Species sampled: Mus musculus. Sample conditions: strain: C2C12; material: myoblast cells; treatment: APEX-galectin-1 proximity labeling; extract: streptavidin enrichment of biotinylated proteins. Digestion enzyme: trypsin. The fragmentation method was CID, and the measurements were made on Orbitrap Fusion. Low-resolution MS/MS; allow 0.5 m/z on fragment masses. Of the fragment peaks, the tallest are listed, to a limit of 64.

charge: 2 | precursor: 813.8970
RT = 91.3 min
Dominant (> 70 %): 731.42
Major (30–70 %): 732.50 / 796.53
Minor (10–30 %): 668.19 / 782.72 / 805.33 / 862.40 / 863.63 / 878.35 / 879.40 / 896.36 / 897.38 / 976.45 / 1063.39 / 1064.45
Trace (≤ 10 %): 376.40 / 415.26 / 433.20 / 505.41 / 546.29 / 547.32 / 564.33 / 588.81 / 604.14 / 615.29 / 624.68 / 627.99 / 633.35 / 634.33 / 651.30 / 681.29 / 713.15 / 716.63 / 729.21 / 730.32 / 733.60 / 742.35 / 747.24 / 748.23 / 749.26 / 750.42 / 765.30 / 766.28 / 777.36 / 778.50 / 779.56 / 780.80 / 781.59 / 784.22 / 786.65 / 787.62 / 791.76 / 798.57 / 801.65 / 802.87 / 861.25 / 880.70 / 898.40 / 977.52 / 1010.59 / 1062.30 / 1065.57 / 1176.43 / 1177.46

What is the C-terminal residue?
Lysine, K.

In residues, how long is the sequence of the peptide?
A total of 12 residues.

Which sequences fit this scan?
  EYSALSNMPEEK[TMT6plex], probability 0.99

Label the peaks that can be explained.
376.40: y1 | 433.20: b4-H2O | 505.41: y2 | 546.29: b5-H2O | 547.32: b5-H2O 13C | 564.33: b5 | 588.81: y8++ | 633.35: b6-H2O | 651.30: b6 | 668.19: y10++ | 731.42: y4 | 732.50: y4 13C | 747.24: b7-H2O | 748.23: b7-NH3 | 749.26: b7-NH3 13C | 765.30: b7 | 862.40: y5 | 878.35: b8-H2O | 879.40: b8-NH3 | 896.36: b8 | 897.38: b8 13C | 976.45: y6 | 977.52: y6 13C | 1063.39: y7 | 1064.45: y7 13C

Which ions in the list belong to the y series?
y1, y2, y4, y5, y6, y7, y8 and y10.

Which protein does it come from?
Glutamyl aminopeptidase (Enpep, P16406), residues 244 to 255.

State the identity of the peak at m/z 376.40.
The peak at m/z 376.40 is assigned to y1, which represents the last residue (K), charge 1+.